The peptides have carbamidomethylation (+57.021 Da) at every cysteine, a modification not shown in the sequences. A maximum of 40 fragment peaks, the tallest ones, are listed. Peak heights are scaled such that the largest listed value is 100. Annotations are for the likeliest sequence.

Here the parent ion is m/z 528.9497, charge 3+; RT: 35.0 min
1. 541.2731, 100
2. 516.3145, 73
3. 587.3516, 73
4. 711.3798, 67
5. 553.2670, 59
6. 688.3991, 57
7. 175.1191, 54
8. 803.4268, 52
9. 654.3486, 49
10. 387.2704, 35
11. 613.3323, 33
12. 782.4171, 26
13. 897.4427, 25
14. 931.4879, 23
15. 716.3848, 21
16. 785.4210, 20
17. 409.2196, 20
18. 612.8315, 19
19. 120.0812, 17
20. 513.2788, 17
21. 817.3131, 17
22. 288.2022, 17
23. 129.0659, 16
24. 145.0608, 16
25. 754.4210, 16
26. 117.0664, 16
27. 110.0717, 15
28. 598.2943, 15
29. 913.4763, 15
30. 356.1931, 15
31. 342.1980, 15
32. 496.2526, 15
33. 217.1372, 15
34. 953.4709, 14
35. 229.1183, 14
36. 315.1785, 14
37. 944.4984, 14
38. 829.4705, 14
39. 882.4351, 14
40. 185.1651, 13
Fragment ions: GA internal 129.0659 | y1 175.1191 | EV internal 229.1183 | y2 288.2022 | b3 315.1785 | b7^2+ 356.1931 | y3 387.2704 | a5 513.2788 | y4 516.3145 | b5 541.2731 | y5 587.3516 | y6 688.3991 | b7 711.3798 | a8 754.4210 | b8 782.4171 | y7-H2O 785.4210 | y7 803.4268 | b9 897.4427 | y9-H2O 913.4763 | y9 931.4879
Top hit: SRAPELGADTAEVLR
Estimated confidence: very high
Molecular formula: C66H113N21O24
Precursor error: +0.3 ppm
Share of listed intensity explained: 64%
Bond coverage: 11 of 14
Measured neutral mass: 1583.827 Da
Order not shown by the fragments: S1-A3, P4-E5
Probably mixed in: GSDFSHADLTGSSFR/3 at m/z 528.57, with b2 145.0608 | y3 409.2196 | y4 496.2526 | b8 817.3131 | y8 882.4351 | y9 953.4709

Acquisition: This sample is of Frankia alni ACN14a origin. Sample details: strain: ACN14a. The peptides result from digestion with trypsin. The experiment used Q Exactive as its mass spectrometer.